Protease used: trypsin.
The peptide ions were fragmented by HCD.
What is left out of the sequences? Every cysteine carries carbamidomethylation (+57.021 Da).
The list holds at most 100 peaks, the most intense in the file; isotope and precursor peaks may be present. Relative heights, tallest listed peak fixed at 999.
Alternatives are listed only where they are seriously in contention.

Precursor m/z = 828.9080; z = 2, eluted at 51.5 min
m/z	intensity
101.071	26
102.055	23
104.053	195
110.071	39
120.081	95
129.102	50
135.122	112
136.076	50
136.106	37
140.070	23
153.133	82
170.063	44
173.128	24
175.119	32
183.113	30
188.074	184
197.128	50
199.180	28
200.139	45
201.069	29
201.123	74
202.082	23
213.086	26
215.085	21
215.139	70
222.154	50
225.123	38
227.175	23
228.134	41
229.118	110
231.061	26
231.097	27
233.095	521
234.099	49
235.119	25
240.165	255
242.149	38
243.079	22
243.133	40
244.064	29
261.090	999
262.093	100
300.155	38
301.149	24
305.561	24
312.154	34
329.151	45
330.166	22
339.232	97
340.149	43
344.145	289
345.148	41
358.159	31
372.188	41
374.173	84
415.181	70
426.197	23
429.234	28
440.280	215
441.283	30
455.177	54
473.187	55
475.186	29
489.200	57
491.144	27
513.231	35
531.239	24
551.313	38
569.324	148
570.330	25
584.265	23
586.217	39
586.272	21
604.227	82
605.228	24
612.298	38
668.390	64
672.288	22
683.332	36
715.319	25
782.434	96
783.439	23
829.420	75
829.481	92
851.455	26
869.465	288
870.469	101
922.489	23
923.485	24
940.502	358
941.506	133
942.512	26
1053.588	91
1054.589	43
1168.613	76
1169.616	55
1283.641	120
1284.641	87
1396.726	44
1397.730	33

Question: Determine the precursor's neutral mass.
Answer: A neutral mass of 1655.801 Da follows from (m/z − 1.00728) × 2.

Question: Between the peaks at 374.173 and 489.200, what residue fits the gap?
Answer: The peaks are 115.027 apart, matching aspartate (D) with residue mass 115.027.

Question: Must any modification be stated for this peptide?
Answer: Yes. To report: a heavy SILAC label on K15.

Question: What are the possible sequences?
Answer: MEIDDLASNVETVSK(+6), confident

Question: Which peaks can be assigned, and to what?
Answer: [(102.055, "E immonium"), (104.053, "M immonium"), (135.122, "y1-H2O"), (136.106, "y1-NH3"), (153.133, "y1"), (173.128, "int TV-CO"), (183.113, "int TV-H2O"), (201.123, "int TV"), (202.082, "int SN"), (213.086, "int ET-H2O"), (215.139, "int EI-CO"), (222.154, "y2-H2O"), (225.123, "int EI-H2O"), (229.118, "int ID"), (231.061, "int DD"), (231.097, "int ET"), (233.095, "a2"), (234.099, "a2 M+1"), (240.165, "y2"), (243.079, "b2-H2O"), (243.133, "int EI"), (261.090, "b2"), (262.093, "b2 M+1"), (300.155, "int DLA"), (301.149, "int SNV"), (312.154, "int VET-H2O"), (330.166, "int VET"), (339.232, "y3"), (340.149, "int EID-H2O"), (344.145, "int IDD"), (345.148, "int IDD M+1"), (358.159, "int EID"), (372.188, "int ASNV"), (374.173, "b3"), (415.181, "int DDLA"), (429.234, "int VETV"), (440.280, "y4"), (441.283, "y4 M+1"), (473.187, "int EIDD"), (489.200, "b4"), (551.313, "y5-H2O"), (569.324, "y5"), (570.330, "y5 M+1"), (586.217, "b5-H2O"), (604.227, "b5"), (605.228, "b5 M+1"), (668.390, "y6"), (782.434, "y7"), (783.439, "y7 M+1"), (851.455, "y8-H2O"), (869.465, "y8"), (870.469, "y8 M+1"), (922.489, "y9-H2O"), (923.485, "y9-H2O M+1"), (940.502, "y9"), (941.506, "y9 M+1"), (942.512, "y9 M+2"), (1053.588, "y10"), (1054.589, "y10 M+1"), (1168.613, "y11"), (1169.616, "y11 M+1"), (1283.641, "y12"), (1284.641, "y12 M+1"), (1396.726, "y13"), (1397.730, "y13 M+1")]

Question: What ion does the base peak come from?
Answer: It is b2 at m/z 261.090: the first 2 residues (ME), charge 1+.

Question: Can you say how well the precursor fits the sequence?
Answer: That is an error of -0.3 ppm, since the calculated m/z is 828.9082.